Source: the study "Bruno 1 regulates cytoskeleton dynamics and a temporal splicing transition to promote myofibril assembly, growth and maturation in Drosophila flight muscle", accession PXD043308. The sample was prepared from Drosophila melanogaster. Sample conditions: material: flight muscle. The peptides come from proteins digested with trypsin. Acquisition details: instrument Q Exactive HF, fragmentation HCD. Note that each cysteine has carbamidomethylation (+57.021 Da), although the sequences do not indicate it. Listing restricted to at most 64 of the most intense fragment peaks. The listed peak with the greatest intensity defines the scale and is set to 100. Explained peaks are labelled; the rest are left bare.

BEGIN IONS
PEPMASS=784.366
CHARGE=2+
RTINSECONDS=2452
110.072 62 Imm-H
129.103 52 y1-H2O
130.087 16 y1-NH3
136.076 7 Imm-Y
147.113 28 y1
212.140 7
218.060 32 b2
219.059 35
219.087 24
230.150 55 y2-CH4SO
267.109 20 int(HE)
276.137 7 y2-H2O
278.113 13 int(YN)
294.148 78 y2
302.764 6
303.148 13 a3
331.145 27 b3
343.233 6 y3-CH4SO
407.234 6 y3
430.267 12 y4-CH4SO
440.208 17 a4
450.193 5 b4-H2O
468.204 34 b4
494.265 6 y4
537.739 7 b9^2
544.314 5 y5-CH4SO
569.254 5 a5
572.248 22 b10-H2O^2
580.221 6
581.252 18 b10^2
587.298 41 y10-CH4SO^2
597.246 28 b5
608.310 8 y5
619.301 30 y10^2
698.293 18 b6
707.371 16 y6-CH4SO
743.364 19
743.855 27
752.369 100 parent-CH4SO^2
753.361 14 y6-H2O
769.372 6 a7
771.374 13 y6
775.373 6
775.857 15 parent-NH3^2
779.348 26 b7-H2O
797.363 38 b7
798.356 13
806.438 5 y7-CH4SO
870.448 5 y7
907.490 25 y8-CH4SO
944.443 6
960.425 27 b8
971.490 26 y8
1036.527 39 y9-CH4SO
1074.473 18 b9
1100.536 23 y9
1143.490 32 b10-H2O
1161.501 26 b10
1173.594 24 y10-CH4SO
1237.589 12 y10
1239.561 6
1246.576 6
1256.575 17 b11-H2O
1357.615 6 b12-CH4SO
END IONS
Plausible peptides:
1) CGIHETVYNSIM(ox)K: 99%
Modifications: oxidation on M12
Share of listed intensity explained: 88%
Bonds covered: 11 of 12
Precursor neutral mass: 1566.717 Da
Termini: one end was not made by the enzyme
Residues whose order the peaks leave open: C1-G2